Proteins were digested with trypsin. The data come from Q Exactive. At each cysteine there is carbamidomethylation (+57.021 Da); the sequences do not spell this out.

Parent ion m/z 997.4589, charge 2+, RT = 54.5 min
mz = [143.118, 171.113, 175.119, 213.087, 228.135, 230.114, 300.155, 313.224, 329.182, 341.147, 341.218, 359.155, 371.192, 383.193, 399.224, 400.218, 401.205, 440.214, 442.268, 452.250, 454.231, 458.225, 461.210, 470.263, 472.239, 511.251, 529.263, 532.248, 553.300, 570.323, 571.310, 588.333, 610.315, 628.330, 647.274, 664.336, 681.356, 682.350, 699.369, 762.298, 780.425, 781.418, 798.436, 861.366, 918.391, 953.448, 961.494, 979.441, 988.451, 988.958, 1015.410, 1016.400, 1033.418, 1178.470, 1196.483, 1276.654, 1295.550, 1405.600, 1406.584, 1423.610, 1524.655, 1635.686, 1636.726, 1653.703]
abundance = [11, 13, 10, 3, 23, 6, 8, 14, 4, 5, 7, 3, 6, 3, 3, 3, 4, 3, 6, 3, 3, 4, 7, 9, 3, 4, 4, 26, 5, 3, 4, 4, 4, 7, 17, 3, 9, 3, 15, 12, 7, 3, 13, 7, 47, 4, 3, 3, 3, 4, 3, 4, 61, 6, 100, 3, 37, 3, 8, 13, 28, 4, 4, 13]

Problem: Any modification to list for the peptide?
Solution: None to report.

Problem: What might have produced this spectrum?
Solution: AVGLETQVYDGVDDAGNDR (99%)

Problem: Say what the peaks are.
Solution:
| m/z | ion |
|---|---|
| 1196.483 | y11 |
| 1033.418 | y10 |
| 918.391 | y9 |
| 1295.550 | y12 |
| 1524.655 | y14 |
| 532.248 | y5 |
| 228.135 | b3 |
| 647.274 | y6 |
| 699.369 | b7 |
| 313.224 | a4 |
| 1653.703 | y15 |
| 171.113 | b2 |
| 1423.610 | y13 |
| 798.436 | b8 |
| 762.298 | y7 |
| 143.118 | a2 |
| 175.119 | y1 |
| 681.356 | b7-H2O |
| 470.263 | b5 |
| 1406.584 | y13-NH3 |
| 300.155 | internal GLE |
| 861.366 | y8 |
| 341.218 | b4 |
| 780.425 | b8-H2O |
| 461.210 | y4 |
| 230.114 | internal TQ |
| 1178.470 | y11-H2O |
| 442.268 | a5 |
| 553.300 | b6-H2O |
| 341.147 | internal ETQ-H2O |
| 1016.400 | y10-NH3 |
| 571.310 | b6 |
| 329.182 | internal TQV |
| 988.958 | precursor-H2O++ M+1 |
| 1635.686 | y15-H2O |
| 458.225 | internal ETQV |
| 401.205 | internal GLET |
| 399.224 | internal VGLE |
| 961.494 | b9 |
| 359.155 | internal ETQ |
| 472.239 | internal LETQ |
| 1015.410 | y10-H2O |
| 988.451 | precursor-H2O++ |
| 1405.600 | y13-H2O |
| 452.250 | b5-H2O |

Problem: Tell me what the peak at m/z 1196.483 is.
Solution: The ion observed at m/z 1196.483 is y11. It represents the last 11 residues (YDGVDDAGNDR), charge 1+.